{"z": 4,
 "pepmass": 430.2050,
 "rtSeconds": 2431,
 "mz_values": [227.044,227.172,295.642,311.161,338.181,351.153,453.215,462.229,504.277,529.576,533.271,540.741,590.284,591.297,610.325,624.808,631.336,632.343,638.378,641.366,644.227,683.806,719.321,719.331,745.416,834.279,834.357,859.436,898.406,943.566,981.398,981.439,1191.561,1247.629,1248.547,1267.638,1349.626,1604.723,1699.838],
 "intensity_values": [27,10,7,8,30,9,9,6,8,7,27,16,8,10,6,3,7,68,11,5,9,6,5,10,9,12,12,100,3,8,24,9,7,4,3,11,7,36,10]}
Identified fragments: 295.642: y4^2, 338.181: y2, 351.153: y5-18^2, 453.215: y3, 540.741: y8^2, 683.806: y11^2, 719.321: y5, 981.398: y7, 1248.547: b11-17, 1604.723: y13
Match: ITHTGQVFDEHDYR
Estimated probability: 99%
Measured neutral mass: 1716.791 Da

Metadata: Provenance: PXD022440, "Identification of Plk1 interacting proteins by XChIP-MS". The specimen is from Xenopus laevis. Sample conditions: material: chromatin immunoprecipitate from sperm nuclei replicated in egg extract; extract: formaldehyde cross-linked chromatin immunoprecipitation, in-gel tryptic digest. enzyme=trypsin. Spectra were acquired on TripleTOF 4600.